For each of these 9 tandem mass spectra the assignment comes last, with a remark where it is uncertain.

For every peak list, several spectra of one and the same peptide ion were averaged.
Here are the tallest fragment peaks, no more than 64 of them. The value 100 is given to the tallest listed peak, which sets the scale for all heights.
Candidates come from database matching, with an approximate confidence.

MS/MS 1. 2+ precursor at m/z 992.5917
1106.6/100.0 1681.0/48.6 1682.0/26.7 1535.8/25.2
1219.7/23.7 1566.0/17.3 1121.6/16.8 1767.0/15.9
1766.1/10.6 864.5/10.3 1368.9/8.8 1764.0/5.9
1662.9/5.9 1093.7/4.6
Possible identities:
- [iTRAQ8plex]-DVVFLPISGLMGK[iTRAQ8plex] (uncertain)
Ion assignments:
- y8, 1106.6
- y9, 1219.7

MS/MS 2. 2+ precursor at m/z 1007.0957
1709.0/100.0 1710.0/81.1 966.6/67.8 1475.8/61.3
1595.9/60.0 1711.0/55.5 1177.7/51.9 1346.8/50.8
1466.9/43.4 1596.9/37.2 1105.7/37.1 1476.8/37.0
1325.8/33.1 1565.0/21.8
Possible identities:
- [iTRAQ8plex]-IEAAFVLGQLESK[iTRAQ8plex] (secure)
Ion assignments:
- b8, 1105.7
- y8, 1177.7
- b10, 1346.8
- y11, 1466.9
- b11, 1475.8
- b11+i, 1476.8
- y12, 1595.9
- y12+i, 1596.9

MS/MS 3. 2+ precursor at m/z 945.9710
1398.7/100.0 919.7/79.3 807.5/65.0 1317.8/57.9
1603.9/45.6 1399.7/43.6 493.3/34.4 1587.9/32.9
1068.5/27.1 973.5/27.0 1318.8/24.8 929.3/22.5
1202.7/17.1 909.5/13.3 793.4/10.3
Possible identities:
- [iTRAQ8plex]-STPTDLPGEDVADNR (probable)
Ion assignments:
- b2, 493.3
- b6, 919.7
- y10-NH3, 1068.5
- b9, 1202.7
- b10, 1317.8
- b10+i, 1318.8
- y13, 1398.7
- y13+i, 1399.7

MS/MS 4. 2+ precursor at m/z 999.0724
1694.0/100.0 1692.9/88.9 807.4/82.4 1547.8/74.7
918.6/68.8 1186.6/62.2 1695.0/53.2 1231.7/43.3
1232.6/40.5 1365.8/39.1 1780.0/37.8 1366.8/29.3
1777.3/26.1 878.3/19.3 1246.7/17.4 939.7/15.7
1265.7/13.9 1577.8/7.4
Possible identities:
- [iTRAQ8plex]-VEVTNAAIESLDK[iTRAQ8plex] (probable)
Ion assignments:
- b6, 918.6
- b9, 1231.7
- b9+i, 1232.6
- y9-H2O, 1246.7
- y10, 1365.8
- y10+i, 1366.8

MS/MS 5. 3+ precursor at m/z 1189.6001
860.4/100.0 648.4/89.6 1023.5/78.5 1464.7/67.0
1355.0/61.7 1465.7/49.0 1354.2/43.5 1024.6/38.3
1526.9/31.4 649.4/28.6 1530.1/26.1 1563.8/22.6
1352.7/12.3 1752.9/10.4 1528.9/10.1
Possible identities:
- [iTRAQ8plex]-ADGPAGILAIGTANPENHVLQAEYPDYYFR (uncertain)
Ion assignments:
- y4, 648.4
- y4+i, 649.4
- y6, 860.4
- y7, 1023.5
- y7+i, 1024.6
- b24²⁺, 1354.2
- y11, 1464.7
- y11+i, 1465.7
- b14, 1526.9
- y28-H2O²⁺ or y28-NH3²⁺, 1530.1
- y12, 1563.8
- b16, 1752.9

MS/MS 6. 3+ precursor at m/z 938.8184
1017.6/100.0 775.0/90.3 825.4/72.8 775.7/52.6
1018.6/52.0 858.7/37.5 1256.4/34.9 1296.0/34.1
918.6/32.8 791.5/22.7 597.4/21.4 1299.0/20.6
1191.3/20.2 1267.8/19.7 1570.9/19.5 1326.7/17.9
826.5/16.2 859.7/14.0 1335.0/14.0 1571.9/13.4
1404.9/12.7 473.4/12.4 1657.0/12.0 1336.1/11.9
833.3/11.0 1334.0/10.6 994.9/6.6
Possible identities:
- [iTRAQ8plex]-EYIDDPNDVK[iTRAQ8plex]PEGFDSIPR (probable)
Ion assignments:
- b2, 597.4
- y11²⁺, 775.0
- y7, 791.5
- b4, 825.4
- b4+i, 826.5
- y9, 1017.6
- y9+i, 1018.6
- y18²⁺, 1191.3

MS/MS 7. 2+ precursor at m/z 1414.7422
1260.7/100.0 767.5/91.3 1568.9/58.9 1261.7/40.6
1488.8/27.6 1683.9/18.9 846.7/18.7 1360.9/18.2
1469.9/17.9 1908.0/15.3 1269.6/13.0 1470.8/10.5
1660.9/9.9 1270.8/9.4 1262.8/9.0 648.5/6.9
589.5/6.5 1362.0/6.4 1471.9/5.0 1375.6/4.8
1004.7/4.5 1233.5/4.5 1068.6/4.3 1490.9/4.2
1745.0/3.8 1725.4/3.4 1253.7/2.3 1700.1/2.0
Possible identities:
- [iTRAQ8plex]-GQVEQWLDVEATTYHPPLLNLT (probable)
Ion assignments:
- b3, 589.5
- y7, 767.5
- b5, 846.7
- a6, 1004.7
- b8, 1260.7
- b8+i, 1261.7
- y11, 1269.6
- y11+i, 1270.8
- y13, 1469.9
- b10, 1488.8
- y14, 1568.9
- b12, 1660.9
- y15, 1683.9
- b13-NH3, 1745.0
- b14-NH3, 1908.0

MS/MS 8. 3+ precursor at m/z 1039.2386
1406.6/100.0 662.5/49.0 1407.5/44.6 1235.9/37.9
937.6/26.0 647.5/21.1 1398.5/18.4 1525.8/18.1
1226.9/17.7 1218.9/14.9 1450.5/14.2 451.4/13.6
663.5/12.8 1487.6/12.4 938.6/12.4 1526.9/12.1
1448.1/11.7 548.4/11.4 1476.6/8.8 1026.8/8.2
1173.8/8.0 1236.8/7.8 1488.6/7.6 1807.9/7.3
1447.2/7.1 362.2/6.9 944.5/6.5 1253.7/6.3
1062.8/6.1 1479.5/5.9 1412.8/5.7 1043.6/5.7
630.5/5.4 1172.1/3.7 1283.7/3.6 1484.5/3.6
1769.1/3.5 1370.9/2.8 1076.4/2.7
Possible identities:
- [iTRAQ8plex]-GVSVPALDK[iTRAQ8plex]DC[Carbamidomethyl]LWEFQPNK[iTRAQ8plex] (probable)
Ion assignments:
- b1, 362.2
- y1, 451.4
- b3, 548.4
- b4, 647.5
- y3, 662.5
- y3+i, 663.5
- y5, 937.6
- y5+i, 938.6
- b8, 1043.6
- b16-H2O²⁺, 1218.9
- y9, 1525.8
- y9+i, 1526.9

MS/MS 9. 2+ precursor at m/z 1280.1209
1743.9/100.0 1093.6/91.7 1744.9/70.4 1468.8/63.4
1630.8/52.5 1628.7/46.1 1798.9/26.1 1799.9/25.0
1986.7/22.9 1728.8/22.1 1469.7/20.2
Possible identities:
- [iTRAQ8plex]-AAEGGAAVEEYDYLPFFYSR (uncertain)
Ion assignments:
- y12, 1628.7
- b13, 1630.8
- b14, 1743.9
- b14+i, 1744.9
- y14, 1798.9
- y14+i, 1799.9

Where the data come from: Sample organism: Arabidopsis thaliana. Method used for fragmentation: CID. Fragment masses are of low resolution, good to about 0.5 m/z.